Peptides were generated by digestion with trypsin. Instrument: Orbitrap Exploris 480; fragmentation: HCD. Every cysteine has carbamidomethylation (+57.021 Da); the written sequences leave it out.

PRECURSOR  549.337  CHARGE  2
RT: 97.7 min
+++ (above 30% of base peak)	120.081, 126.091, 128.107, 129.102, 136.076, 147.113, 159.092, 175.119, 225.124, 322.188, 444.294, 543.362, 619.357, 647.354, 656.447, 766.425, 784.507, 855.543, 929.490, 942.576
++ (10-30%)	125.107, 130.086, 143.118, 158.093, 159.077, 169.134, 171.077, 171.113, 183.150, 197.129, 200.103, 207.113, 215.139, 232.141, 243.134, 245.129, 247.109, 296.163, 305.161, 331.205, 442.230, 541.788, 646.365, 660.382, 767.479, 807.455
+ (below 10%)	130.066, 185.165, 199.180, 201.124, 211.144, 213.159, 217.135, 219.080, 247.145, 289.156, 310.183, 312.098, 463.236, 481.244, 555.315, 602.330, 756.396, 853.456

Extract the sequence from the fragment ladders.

Precursor neutral mass is 1096.659 Da (m/z 549.337, charge state 2+).

y series from the C-terminal end, starting value H2O + H+ (19.018):
y1 175.119: +156.101 = R
y2 232.141: +57.022 = G
y4 444.294: +212.153 = a gap that fits L/I + V (order open)
y5 543.362: +99.068 = V
y6 656.447: +113.085 = L/I
y7 784.507: +128.060 = Q
y8 855.543: +71.036 = A
y9 942.576: +87.033 = S
Last y -> MH+ (whole peptide): 155.09 = L/I with the terminal +42.01

Here is the b series, read from the N-terminus and starting from a proton (1.007):
b2 243.134: +242.127 = a gap that fits E + L/I, or K + N (order open)
b4 442.230: +199.096 = a gap that fits A + Q (order open)
b5 555.315: +113.085 = L/I

So far the sequence reads [+42.0106]-LSAQLV(212.153 Da)GR, with masses in place of the unread parts. Each L may be isoleucine.

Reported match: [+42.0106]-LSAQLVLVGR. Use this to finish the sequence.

LV weighs 212.152, for the gap of 212.153.
Its calculated mass is 1096.660 Da, and the precursor gives 1096.659.

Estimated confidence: probable, 85%
Peak assignments: a(1) at 128.107, y(1)-NH3 at 158.093, y(1) at 175.119, a(2) at 215.139, b(2)-H2O at 225.124, y(2) at 232.141, b(2) at 243.134, b(3)-H2O at 296.163, b(4) at 442.230, y(4) at 444.294, y(5) at 543.362, b(5) at 555.315, y(6) at 656.447, y(7) at 784.507, y(8) at 855.543, y(9) at 942.576